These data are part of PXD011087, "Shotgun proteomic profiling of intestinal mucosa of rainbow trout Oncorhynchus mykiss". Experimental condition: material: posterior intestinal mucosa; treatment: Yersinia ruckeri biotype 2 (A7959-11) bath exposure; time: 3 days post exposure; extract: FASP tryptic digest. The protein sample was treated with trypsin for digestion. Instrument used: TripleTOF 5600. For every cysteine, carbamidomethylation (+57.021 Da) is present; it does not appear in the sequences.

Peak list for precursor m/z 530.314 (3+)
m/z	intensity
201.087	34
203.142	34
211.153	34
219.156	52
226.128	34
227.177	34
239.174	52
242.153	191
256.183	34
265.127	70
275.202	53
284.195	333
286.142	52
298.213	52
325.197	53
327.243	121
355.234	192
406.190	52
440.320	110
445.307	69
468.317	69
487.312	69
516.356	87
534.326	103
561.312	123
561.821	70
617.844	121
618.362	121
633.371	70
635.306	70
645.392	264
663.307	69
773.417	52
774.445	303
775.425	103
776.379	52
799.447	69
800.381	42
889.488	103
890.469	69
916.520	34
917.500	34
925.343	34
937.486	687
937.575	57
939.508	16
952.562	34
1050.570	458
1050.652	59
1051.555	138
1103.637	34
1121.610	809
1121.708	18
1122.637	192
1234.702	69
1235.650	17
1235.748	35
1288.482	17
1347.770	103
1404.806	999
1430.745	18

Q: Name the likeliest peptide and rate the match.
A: ALGLIALYEEAGIKK
Posterior probability: 99%

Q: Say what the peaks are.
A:
- 201.087: internal-EA
- 227.177: internal-LI
- 242.153: b3
- 284.195: internal-LGL
- 298.213: internal-LIA
- 355.234: b4
- 440.320: a5
- 445.307: y4
- 468.317: b5
- 516.356: y5
- 561.312: y10²⁺
- 617.844: y11²⁺
- 645.392: y6
- 774.445: y7
- 937.486: y8
- 1050.570: y9
- 1121.610: y10
- 1234.702: y11
- 1347.770: y12
- 1404.806: y13

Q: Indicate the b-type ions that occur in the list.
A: b3, b4 and b5.